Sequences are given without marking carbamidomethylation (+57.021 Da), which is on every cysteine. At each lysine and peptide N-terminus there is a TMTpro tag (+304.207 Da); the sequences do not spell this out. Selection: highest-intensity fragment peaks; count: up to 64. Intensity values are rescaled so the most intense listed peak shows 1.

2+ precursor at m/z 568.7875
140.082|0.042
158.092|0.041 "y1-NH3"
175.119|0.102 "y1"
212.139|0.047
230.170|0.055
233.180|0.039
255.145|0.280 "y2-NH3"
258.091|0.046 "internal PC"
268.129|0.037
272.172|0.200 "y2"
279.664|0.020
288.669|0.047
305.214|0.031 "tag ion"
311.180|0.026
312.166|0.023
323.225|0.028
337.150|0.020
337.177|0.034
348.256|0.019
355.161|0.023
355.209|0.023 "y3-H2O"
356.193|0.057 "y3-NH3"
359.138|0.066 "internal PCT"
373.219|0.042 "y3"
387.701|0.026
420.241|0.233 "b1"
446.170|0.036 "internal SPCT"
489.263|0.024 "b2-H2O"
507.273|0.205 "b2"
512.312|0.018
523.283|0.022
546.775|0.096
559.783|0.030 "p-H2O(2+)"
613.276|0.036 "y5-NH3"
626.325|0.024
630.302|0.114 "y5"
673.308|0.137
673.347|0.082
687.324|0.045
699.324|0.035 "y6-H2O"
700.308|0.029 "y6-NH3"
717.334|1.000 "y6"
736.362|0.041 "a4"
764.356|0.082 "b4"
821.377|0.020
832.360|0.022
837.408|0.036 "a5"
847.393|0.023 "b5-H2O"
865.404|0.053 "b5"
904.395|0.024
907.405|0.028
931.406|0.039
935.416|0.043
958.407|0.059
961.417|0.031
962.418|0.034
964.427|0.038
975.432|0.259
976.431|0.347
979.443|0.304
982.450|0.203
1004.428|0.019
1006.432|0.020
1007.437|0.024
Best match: DSPCTPR (99%)
Source protein: Regulatory associated protein of MTOR, complex 1 (Rptor, D3ZDU2)
Taxon: Rattus norvegicus
Measured neutral mass: 1135.560 Da

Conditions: The sample originates from Rattus norvegicus. Experimental condition: material: whole brain. Proteins were subjected to digestion with trypsin. MS2 spectra: HCD, acquired on Orbitrap Fusion.